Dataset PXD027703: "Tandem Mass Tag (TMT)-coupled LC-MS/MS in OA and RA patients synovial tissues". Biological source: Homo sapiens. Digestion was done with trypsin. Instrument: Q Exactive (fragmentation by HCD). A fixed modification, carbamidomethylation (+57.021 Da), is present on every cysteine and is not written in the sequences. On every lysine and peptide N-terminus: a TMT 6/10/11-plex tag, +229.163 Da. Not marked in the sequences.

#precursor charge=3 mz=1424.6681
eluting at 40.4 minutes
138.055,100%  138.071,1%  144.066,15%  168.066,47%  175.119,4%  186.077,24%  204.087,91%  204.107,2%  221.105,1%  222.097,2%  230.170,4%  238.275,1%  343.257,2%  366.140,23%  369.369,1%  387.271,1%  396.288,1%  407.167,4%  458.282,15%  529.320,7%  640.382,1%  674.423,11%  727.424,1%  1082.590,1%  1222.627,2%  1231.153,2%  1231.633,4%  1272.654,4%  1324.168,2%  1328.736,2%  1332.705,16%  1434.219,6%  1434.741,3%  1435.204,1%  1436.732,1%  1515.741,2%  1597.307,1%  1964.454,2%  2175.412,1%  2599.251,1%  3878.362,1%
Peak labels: 175.119 [y1+ +R], 387.271 [y3+ +LV], 674.423 [y6+ +STV], 343.257 [b1+ +L], 458.282 [b2+ +D], 529.320 [b3+ +A], 727.424 [b5+ +PT], 1082.590 [b8+ +NLQ], 1328.736 [b10+ +FV], 138.055 [HexNAc fragment oxonium], 144.066 [HexNAc fragment oxonium], 168.066 [HexNAc-2H2O oxonium], 186.077 [HexNAc-H2O oxonium], 204.087 [HexNAc oxonium], 366.140 [HexHexNAc oxonium], 1231.153 [Y0++], 1332.705 [Y1++], 1434.219 [Y2++], 230.170 [cleaved tag]
Peptide: LDAPTNLQFVNETDSTVLVR with an N-glycan of about 1810 Da, composition not settled, taking the precursor as the M+1 isotope peak (90%)
Measured neutral mass: 4270.982 Da